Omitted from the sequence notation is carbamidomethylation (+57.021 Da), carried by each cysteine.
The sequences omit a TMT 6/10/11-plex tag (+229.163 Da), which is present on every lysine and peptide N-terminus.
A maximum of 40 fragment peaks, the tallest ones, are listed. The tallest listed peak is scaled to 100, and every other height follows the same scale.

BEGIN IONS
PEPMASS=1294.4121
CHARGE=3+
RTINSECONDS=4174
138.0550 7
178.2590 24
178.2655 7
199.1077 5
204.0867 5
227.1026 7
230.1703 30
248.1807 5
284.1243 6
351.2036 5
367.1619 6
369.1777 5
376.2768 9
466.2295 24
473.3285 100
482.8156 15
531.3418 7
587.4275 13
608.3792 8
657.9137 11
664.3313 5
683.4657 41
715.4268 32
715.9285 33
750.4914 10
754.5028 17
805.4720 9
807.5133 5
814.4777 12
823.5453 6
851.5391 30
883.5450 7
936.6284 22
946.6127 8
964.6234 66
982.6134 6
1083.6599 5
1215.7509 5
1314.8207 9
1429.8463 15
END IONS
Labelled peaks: 376.2768 = y1+, 473.3285 = y2+, 683.4657 = y4+, 754.5028 = y5+, 883.5450 = y6+, 982.6134 = y7+, 1083.6599 = y8+, 587.4275 = b1+, 750.4914 = b2+, 851.5391 = b3+, 964.6234 = b4+, 482.8156 = b4++, 531.3418 = b5++, 1215.7509 = b7+, 608.3792 = b7++, 1314.8207 = b8+, 657.9137 = b8++, 1429.8463 = b9+, 715.4268 = b9++, 814.4777 = b11++, 946.6127 = b4-H2O+, 805.4720 = b11-H2O++, 823.5453 = a3+, 936.6284 = a4+, 199.1077 = internal PT, 227.1026 = internal PE, 284.1243 = internal PEG, 351.2036 = internal PPGV, 369.1777 = internal PGVD, 466.2295 = internal PPGVD, 230.1703 = intact tag, 715.9285 = b9++ isotope
Likeliest peptide: KYTLPPGVDPTLVSSSLSPEGTLTVEAPLPK [99%]
Chemical formula: C169[13C]12H297N36[15N]3O53
Theoretical neutral mass: 3880.2058 Da
Mass error: +2.2 ppm
Share of listed intensity explained: 90%
Backbone bonds with an ion: 16 of 30
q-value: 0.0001
Order not fixed by the main ion series: P6-G7, P10-T11, L12-L23, P28-L29

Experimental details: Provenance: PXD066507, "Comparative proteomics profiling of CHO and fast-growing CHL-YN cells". organism=Cricetulus griseus. Peptides were generated by digestion with trypsin. Which instrument and fragmentation? Orbitrap Fusion Lumos and HCD.